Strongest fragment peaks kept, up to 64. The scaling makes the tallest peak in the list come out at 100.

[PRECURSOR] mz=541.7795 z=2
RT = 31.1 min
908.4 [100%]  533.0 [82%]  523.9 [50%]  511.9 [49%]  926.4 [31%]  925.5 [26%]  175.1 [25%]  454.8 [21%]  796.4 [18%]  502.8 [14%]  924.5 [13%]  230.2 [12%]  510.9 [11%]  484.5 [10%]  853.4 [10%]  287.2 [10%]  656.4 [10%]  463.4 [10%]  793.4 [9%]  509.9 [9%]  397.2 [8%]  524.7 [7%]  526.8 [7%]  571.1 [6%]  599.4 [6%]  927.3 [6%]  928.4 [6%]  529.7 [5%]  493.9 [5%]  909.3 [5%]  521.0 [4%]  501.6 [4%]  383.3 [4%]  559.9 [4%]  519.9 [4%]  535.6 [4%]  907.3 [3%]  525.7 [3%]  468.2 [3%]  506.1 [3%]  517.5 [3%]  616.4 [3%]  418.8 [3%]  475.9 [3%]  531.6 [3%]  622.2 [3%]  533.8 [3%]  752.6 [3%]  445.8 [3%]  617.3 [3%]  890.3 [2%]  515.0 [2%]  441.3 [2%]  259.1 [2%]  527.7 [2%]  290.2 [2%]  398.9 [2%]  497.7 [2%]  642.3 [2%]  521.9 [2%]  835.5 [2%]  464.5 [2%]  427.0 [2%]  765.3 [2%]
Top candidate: (tmt)-GPGASGHDR
Confidence: 0.99
Runners-up: -
Monoisotopic mass: 1081.5468 Da; Mass error: -2.1 ppm; Intensity explained: 43%; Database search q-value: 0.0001
Assigned peaks:
- 908.4: b8
- 533.0: precursor-H2O 2+
- 175.1: y1
- 454.8: b8 2+
- 796.4: y8
- 287.2: b1
- 656.4: b6
- 793.4: b7
- 599.4: b5
- 909.3: b8 M+1
- 441.3: b3
- 259.1: a1
- 290.2: y2
- 642.3: y6

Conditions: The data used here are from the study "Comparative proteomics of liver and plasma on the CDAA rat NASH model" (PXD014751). Organism(s): Rattus norvegicus. The sample: strain: Han Wistar (RjHan:WI); time: 12 weeks on diet; diet: CDAA and CSAA animals mixed in one TMT plex. enzyme=trypsin. Peptides were fragmented with CID and the spectra were recorded on Orbitrap Fusion Lumos. Expect fragment mass errors of up to 0.5 m/z.